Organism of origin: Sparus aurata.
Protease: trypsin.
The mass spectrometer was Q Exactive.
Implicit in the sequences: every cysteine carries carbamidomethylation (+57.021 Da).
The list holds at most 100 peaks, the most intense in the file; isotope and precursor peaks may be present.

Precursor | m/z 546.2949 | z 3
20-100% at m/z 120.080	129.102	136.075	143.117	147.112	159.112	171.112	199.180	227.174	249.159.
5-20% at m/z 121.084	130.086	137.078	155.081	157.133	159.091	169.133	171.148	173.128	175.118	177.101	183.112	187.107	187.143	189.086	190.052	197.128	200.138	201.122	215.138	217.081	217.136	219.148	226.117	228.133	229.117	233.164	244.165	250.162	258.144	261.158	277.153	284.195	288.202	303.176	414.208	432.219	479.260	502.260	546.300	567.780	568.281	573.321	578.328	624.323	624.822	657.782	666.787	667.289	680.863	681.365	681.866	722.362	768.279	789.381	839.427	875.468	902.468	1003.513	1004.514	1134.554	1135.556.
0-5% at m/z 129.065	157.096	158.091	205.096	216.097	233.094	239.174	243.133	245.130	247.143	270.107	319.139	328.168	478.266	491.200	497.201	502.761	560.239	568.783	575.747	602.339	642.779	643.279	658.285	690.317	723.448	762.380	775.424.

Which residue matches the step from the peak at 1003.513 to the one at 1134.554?
A difference of 131.041 is observed; it matches methionine (M), residue mass 131.040.

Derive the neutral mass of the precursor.
1635.863 Da, where the mass equals 3 times (m/z − 1.00728).

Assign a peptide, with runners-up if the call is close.
YILLMTLQDRNEK
Confidence: 99%
Could also be: none

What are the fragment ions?
147.112 y1
789.381 y6
902.468 y7
1003.513 y8
502.260 y8^2+
1134.554 y9
567.780 y9^2+
624.323 y10^2+
680.863 y11^2+
277.153 b2
129.102 y1-18
130.086 y1-17
258.144 y2-18
249.159 a2
136.075 imm Y
137.078 imm Y iso1
250.162 a2 iso1
502.761 y8^2+ iso1
568.281 y9^2+ iso1
568.783 y9^2+ iso2
624.822 y10^2+ iso1
681.365 y11^2+ iso1
681.866 y11^2+ iso2
1004.514 y8 iso1
1135.556 y9 iso1

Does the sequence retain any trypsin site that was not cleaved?
1 (after R10).

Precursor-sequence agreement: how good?
The calculated m/z equals 546.2958; accordingly, the error equals -1.6 ppm.

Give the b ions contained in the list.
b2.